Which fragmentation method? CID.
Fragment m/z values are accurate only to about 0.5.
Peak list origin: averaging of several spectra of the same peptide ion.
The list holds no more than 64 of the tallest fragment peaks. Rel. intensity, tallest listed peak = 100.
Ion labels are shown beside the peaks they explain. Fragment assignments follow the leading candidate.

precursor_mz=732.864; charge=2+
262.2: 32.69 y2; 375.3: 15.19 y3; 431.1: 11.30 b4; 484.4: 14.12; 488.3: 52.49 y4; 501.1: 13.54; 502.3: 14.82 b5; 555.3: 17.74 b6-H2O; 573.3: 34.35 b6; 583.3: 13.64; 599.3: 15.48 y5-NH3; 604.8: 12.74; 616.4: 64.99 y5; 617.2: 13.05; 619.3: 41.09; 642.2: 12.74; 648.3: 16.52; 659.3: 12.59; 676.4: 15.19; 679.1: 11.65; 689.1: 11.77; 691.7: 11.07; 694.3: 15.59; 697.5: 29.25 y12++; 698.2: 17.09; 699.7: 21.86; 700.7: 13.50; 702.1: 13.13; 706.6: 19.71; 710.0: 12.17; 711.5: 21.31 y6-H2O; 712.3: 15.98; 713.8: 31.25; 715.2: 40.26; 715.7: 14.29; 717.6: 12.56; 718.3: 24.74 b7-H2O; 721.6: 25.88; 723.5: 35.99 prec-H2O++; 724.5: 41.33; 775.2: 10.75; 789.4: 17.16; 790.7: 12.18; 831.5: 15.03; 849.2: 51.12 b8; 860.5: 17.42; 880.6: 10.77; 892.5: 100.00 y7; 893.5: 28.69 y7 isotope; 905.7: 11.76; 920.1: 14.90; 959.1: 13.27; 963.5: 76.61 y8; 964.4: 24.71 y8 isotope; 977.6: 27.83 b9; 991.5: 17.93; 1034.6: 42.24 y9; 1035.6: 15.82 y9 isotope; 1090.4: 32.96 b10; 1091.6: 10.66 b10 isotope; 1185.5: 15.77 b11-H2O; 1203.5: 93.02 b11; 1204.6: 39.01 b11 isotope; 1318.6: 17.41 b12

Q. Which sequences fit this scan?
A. {"ADDEAAYLQLLDK": "99%"}